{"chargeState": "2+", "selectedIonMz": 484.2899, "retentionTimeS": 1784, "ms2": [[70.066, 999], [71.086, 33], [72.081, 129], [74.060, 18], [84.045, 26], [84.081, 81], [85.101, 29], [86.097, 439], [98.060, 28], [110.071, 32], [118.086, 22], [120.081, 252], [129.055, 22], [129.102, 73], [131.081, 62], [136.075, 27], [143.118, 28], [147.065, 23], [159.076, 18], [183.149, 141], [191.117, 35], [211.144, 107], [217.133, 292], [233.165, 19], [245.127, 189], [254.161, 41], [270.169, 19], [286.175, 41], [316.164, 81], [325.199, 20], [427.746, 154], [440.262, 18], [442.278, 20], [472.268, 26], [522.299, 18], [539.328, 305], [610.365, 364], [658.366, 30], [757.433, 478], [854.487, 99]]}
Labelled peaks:
118.086  y1 +V
286.175  y3 +PA
442.278  y4 +R
539.328  y5 +P
270.169  y5(2+)
610.365  y6 +A
757.433  y7 +F
854.487  y8 +P
427.746  y8(2+)
211.144  b2 +LP
522.299  y5-NH3
183.149  a2
217.133  int PF-CO
245.127  int PF
254.161  int PR
316.164  int PFA
325.199  int APR
472.268  int FAPR
70.066  P immonium
72.081  V immonium
86.097  L/I immonium
120.081  F immonium
Likeliest peptide: LPFAPRPAV, 0.99
PTMs: none; Monoisotopic mass: 966.5651 Da; Bonds covered: 7 of 8; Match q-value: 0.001; From protein: 182 kDa tankyrase-1-binding protein (TNKS1BP1, Q9C0C2); Residues: 97-105; Neutral mass: 966.565 Da

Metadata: The sample derives from Homo sapiens. Recorded for this sample: material: kidney tumour tissue; clinical group: renal cell carcinoma; extract: HLA class I immunopeptides (W6/32 immunoprecipitation); fraction: 3. The peptides were measured without protease digestion. These spectra were measured on Q Exactive HF.